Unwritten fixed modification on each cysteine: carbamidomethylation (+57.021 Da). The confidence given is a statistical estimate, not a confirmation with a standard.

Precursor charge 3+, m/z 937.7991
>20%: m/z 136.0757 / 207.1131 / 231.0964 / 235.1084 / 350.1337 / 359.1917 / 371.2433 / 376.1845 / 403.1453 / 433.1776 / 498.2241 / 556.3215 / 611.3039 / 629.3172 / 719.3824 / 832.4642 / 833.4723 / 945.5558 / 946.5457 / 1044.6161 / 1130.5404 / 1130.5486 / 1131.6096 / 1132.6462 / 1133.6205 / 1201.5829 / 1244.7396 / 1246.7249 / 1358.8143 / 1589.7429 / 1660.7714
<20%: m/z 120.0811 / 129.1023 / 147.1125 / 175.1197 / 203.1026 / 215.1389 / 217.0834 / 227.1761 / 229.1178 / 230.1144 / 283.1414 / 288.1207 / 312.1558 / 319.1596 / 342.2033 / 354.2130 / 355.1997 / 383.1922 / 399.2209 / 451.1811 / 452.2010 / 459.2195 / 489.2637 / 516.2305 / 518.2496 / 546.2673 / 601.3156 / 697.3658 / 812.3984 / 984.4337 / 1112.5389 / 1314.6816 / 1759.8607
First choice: YADTLFDILVAGSMLAPGGTRIDDGDK
Probability correct: 90%
Alternatives: -
Elemental formula: C123H195N31O42S; Calculated mass: 2810.3797 Da; Mass error: -1.5 ppm; Share of listed intensity explained: 30%; From protein: eIF5-mimic protein 1 (Bzw2, Q9WTT7); Position in protein: 64-90; Stretches of unproven order: Y1-A2, L5-L9, G12-L15, P17-D24, G25-D26
Fragment assignments: 136.0757: immonium Y | 207.1131: a2 | 376.1845: internal LFD | 350.1337: b3 | 433.1776: b4-H2O | 1130.5404: y11 | 235.1084: b2 | 1201.5829: y12 | 1660.7714: y17 | 1589.7429: y16 | 120.0811: immonium F | 342.2033: internal DIL | 147.1125: y1 | 1112.5389: y11-H2O | 288.1207: internal ADT | 319.1596: y3 | 451.1811: b4 | 283.1414: internal APGG | 129.1023: y1-H2O | 1759.8607: y18

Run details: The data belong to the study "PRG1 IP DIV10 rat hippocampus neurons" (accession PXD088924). Source organism: Rattus norvegicus. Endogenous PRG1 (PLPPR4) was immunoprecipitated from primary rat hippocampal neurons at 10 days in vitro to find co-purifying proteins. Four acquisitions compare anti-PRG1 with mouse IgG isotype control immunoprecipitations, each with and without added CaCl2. Sample details: material: primary hippocampal neurons, immunoprecipitate; time: 10 days in vitro. The proteins were cleaved with trypsin. Data were collected on Q Exactive HF-X. Note that fragments of known charge are reported as if singly charged.